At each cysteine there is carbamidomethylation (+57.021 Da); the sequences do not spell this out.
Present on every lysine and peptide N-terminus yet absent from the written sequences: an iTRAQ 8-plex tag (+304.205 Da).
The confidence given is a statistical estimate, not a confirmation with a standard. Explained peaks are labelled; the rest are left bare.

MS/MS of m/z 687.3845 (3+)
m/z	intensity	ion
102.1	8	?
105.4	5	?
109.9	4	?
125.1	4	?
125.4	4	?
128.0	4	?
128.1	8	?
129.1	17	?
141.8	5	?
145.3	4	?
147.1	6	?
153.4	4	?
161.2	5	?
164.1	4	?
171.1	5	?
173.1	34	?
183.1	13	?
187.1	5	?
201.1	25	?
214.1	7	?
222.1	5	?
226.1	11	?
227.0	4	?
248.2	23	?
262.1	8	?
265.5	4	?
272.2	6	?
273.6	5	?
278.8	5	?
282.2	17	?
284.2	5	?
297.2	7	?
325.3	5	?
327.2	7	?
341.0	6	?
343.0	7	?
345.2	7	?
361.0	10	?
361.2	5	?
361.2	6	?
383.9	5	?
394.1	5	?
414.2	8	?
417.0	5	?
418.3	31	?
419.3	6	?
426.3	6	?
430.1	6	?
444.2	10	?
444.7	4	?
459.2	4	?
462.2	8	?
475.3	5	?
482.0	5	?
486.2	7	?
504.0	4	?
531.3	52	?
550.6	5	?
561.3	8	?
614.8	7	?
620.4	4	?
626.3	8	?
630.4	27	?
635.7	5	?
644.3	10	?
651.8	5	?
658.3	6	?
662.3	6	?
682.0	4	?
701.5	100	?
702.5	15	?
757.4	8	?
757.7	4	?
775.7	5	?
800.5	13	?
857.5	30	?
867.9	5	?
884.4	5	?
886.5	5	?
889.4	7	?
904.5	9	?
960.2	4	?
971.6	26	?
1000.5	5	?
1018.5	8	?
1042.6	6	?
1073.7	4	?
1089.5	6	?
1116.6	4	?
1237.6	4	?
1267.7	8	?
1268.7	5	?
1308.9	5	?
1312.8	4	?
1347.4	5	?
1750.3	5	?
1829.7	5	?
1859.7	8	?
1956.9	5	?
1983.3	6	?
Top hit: unknown

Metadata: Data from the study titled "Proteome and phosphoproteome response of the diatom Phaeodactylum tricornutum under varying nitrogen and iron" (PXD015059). The analysed material came from Phaeodactylum tricornutum. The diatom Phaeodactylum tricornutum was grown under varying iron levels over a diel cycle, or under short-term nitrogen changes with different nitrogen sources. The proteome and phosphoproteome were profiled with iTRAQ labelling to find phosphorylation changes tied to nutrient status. Sample details: material: cells; fraction: fraction 4. Data were collected on LTQ Orbitrap Velos. Fragment m/z values are accurate only to about 0.5.